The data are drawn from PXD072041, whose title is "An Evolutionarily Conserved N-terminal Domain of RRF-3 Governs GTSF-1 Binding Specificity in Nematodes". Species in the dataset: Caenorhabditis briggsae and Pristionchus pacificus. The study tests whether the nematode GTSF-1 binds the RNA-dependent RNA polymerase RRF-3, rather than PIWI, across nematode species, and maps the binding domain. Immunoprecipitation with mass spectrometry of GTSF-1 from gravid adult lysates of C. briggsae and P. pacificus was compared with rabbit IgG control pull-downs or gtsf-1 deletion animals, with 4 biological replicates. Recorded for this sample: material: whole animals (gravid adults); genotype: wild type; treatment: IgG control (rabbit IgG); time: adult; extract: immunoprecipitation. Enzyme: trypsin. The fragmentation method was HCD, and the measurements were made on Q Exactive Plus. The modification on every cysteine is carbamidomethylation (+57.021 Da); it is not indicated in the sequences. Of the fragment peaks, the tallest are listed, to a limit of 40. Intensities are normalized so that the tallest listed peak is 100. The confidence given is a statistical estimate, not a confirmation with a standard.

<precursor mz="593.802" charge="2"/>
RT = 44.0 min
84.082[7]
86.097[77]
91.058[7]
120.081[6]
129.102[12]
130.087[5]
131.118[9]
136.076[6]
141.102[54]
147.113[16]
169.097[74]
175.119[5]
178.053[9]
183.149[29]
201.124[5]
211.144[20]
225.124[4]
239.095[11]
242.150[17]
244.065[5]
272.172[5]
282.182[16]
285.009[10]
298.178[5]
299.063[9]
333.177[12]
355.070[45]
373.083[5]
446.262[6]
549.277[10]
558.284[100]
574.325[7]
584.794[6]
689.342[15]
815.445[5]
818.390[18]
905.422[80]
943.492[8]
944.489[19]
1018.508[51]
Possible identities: {"APLSEDQLGEK": 0.99}
PTMs: none | Molecular formula: C50H83N13O20 | Intensity explained: 79% | Cleavages seen: 9 of 10 | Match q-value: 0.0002 | Protein: MICOS complex subunit MIC10 (WBGene00108979, A0A4X3NEI4) | Protein positions: 2-12 | Taxon: Pristionchus pacificus | Stretches of unproven order: G9-E10
Labelled peaks: 84.082 = imm(K-NH3) | 86.097 = imm(L/I) | 129.102 = y1-H2O | 130.087 = y1-NH3 | 141.102 = a2 | 147.113 = y1 | 169.097 = b2 | 183.149 = int(PL-CO) | 201.124 = int(LS) | 211.144 = int(PL) | 242.150 = int(QL) | 282.182 = b3 | 298.178 = int(PLS) | 333.177 = y3 | 446.262 = y4 | 549.277 = y10-H2O^2 | 558.284 = y10^2 | 574.325 = y5 | 584.794 = precursor-H2O^2 | 689.342 = y6 | 818.390 = y7 | 905.422 = y8 | 1018.508 = y9